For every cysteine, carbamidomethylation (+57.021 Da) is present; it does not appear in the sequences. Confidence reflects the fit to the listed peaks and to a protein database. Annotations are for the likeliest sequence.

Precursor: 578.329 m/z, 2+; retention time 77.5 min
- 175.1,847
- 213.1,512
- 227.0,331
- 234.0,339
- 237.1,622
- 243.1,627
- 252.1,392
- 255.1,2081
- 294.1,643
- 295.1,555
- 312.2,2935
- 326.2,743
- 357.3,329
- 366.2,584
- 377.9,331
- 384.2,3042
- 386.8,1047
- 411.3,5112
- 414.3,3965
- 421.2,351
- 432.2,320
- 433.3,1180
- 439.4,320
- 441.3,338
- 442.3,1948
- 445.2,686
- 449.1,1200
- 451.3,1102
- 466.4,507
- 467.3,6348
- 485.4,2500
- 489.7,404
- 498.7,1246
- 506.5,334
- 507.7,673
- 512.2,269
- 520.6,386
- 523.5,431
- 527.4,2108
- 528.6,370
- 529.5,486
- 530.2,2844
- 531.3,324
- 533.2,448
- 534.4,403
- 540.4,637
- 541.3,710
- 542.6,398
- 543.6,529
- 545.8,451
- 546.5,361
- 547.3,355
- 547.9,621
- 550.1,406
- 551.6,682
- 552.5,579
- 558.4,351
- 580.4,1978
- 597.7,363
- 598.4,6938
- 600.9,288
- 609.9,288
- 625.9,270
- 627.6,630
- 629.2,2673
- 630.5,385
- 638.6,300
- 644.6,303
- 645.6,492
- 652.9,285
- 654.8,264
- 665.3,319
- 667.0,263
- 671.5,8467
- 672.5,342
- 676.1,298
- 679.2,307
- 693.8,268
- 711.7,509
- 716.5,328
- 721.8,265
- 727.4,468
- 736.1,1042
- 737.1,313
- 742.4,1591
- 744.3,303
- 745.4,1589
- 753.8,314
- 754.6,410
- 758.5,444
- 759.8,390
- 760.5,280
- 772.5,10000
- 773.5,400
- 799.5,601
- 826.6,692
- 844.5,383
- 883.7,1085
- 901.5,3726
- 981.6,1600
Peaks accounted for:
m/z 175.1: y1
m/z 312.2: y2
m/z 411.3: y3
m/z 558.4: y4
m/z 671.5: y5
m/z 772.5: y6
m/z 386.8: y6^2+
m/z 901.5: y7
m/z 451.3: y7^2+
m/z 255.1: b2
m/z 384.2: b3
m/z 485.4: b4
m/z 598.4: b5
m/z 745.4: b6
m/z 844.5: b7
m/z 981.6: b8
m/z 541.3: y4-NH3
m/z 442.3: y7-H2O^2+
m/z 237.1: b2-H2O
m/z 366.2: b3-H2O
m/z 467.3: b4-H2O
m/z 580.4: b5-H2O
m/z 727.4: b6-H2O
m/z 826.6: b7-H2O
m/z 672.5: y5 13C
m/z 773.5: y6 13C
Candidate: [Formyl]-LLETLFVHR
Probability: 90%
Monoisotopic mass: 1154.6448 Da
Intensity explained: 59%
Bond coverage: 7 of 8
Precursor neutral mass: 1154.643 Da

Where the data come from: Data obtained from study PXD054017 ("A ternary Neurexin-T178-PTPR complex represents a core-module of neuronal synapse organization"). Species listed for the study: Mus musculus and Rattus norvegicus. Sample conditions: material: brain membrane fraction; treatment: affinity purification with anti-GBRG2; method: Orbitrap Elite, CID top10. The protease here was trypsin. Fragmentation used: CID. The fragment scans are low resolution (about ±0.5 m/z).